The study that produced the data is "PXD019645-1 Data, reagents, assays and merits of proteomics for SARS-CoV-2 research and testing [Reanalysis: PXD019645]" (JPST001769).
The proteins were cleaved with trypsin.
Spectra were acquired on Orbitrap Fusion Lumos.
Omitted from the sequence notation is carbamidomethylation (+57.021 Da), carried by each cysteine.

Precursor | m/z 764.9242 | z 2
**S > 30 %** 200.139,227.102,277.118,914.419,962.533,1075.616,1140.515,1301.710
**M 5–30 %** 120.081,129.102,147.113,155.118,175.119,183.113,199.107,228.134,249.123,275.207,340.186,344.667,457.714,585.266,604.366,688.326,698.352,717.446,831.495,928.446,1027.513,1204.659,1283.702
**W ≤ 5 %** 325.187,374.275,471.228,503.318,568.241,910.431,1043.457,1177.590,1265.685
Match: NLPEIMNITEVKK
Reliability: firm, 99%
Mods: none; Explained intensity: 65%; Bond coverage: 11 of 12; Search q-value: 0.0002
Assigned peaks: 1301.710 is y11; 200.139 is a2; 227.102 is int. PE; 1075.616 is y9; 962.533 is y8; 199.107 is int. PE-CO; 340.186 is int. LPE; 831.495 is y7; 1204.659 is y10; 604.366 is y5; 228.134 is b2; 129.102 is y1-H2O; 698.352 is b6; 275.207 is y2; 585.266 is int. PEIMN; 717.446 is y6; 147.113 is y1; 1283.702 is y11-H2O; 374.275 is y3; 471.228 is int. PEIM; 325.187 is b3; 503.318 is y4